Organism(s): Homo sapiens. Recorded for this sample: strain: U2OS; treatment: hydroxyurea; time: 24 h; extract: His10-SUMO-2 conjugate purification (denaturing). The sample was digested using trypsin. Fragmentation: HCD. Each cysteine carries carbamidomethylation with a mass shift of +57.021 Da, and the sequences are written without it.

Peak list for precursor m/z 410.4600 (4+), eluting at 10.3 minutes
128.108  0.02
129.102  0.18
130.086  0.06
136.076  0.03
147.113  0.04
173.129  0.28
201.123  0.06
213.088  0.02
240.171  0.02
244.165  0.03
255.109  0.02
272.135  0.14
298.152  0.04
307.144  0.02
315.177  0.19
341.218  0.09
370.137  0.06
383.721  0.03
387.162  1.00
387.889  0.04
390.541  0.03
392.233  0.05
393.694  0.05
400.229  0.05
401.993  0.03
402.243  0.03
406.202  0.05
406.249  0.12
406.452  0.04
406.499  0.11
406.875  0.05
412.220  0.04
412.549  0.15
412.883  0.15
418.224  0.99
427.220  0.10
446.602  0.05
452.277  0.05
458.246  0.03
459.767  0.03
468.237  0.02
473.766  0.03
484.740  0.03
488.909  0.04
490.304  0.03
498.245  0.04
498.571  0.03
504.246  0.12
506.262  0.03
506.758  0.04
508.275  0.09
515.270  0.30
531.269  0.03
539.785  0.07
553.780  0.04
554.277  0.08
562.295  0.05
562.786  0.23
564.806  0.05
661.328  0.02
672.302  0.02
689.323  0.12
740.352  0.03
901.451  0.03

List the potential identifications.
- RDDKRDINRYCK [firm]

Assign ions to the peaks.
y1-H2O 129.102
y1-NH3 130.086
Y immonium 136.076
y1 147.113
b2-NH3 255.109
b2 272.135
y2 307.144
b3-NH3 370.137
b3 387.162
b9 3+ 390.541
b6 2+ 393.694
int. DKR 400.229
precursor-NH3 4+ 406.202
precursor-NH3 4+ 13C 406.452
y9 3+ 418.224
y6 2+ 427.220
y7 2+ 484.740
b11 3+ 498.245
y8-H2O 2+ 553.780
y8-NH3 2+ 554.277
y8 2+ 562.786
y5 740.352

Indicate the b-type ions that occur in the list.
b2, b3, b6, b9 and b11.

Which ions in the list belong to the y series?
y1, y2, y5, y6, y7, y8 and y9.

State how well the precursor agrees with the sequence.
Calculated m/z 410.4587 implies an error of +3.2 ppm.

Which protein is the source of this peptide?
Cell division cycle and apoptosis regulator protein 1 (CCAR1, Q8IX12), residues 893 to 904.